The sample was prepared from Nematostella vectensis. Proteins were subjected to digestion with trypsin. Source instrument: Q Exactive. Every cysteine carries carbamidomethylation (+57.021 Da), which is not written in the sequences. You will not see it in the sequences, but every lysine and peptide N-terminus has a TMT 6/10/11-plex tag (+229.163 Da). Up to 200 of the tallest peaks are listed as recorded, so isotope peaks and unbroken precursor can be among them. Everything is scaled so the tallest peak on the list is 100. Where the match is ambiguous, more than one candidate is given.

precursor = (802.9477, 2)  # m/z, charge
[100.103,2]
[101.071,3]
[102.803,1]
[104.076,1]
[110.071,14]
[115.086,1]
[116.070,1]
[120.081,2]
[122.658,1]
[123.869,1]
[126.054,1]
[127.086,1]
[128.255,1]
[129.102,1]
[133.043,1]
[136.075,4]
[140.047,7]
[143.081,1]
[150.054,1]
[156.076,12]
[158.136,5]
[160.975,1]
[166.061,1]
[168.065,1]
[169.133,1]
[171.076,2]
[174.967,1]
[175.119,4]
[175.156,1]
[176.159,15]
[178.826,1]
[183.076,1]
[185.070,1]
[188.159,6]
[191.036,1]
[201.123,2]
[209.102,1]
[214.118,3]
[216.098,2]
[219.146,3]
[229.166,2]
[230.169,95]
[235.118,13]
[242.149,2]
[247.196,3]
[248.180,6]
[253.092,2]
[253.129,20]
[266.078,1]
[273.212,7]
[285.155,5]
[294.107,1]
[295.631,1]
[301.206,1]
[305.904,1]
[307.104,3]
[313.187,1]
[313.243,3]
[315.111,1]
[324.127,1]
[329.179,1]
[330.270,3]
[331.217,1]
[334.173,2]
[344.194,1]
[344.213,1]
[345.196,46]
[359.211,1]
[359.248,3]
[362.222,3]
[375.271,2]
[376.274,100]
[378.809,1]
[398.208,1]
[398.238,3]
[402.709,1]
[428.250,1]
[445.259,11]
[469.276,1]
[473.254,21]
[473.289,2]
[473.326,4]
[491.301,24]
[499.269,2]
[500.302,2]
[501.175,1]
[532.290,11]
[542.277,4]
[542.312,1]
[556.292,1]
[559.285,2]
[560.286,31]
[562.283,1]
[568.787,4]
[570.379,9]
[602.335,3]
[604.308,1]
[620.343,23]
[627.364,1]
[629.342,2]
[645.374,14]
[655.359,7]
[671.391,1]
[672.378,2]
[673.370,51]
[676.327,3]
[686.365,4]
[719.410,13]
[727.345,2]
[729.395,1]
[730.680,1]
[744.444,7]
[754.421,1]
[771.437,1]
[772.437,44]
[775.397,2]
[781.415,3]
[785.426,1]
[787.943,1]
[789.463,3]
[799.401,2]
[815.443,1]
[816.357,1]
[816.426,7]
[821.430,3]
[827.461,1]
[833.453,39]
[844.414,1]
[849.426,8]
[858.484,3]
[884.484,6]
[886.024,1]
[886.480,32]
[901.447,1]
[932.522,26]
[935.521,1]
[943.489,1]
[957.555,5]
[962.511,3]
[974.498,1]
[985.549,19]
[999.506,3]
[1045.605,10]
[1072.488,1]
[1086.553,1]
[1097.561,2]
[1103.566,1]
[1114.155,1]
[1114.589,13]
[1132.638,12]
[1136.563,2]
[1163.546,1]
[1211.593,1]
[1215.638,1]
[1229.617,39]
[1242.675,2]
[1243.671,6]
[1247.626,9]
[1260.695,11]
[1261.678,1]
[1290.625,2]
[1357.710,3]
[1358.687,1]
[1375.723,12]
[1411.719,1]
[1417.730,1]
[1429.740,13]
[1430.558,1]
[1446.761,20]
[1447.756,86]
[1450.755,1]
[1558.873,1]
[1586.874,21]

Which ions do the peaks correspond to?
* 376.274 = y(1)
* 491.301 = y(2)
* 620.343 = y(3)
* 719.410 = y(4)
* 833.453 = y(5)
* 932.522 = y(6)
* 1045.605 = y(7)
* 1132.638 = y(8)
* 1260.695 = y(9)
* 345.196 = b(1)
* 473.254 = b(2)
* 560.286 = b(3)
* 673.370 = b(4)
* 772.437 = b(5)
* 886.480 = b(6)
* 985.549 = b(7)
* 1114.589 = b(8)
* 1229.617 = b(9)
* 359.248 = y(1)-NH3
* 473.289 = y(2)-H2O
* 602.335 = y(3)-H2O
* 815.443 = y(5)-H2O
* 816.426 = y(5)-NH3
* 1242.675 = y(9)-H2O
* 1243.671 = y(9)-NH3
* 542.277 = b(3)-H2O
* 655.359 = b(4)-H2O
* 754.421 = b(5)-H2O
* 1097.561 = b(8)-NH3
* 445.259 = a(2)
* 532.290 = a(3)
* 645.374 = a(4)
* 744.444 = a(5)
* 858.484 = a(6)
* 957.555 = a(7)
* 201.123 = internal-SL
* 214.118 = internal-VN
* 216.098 = internal-QS
* 313.187 = internal-VNV
* 329.179 = internal-QSL
* 428.250 = internal-QSLV
* 101.071 = Imm-Q
* 230.169 = whole tag

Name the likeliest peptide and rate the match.
DQSLVNVEDK
Conf.: very high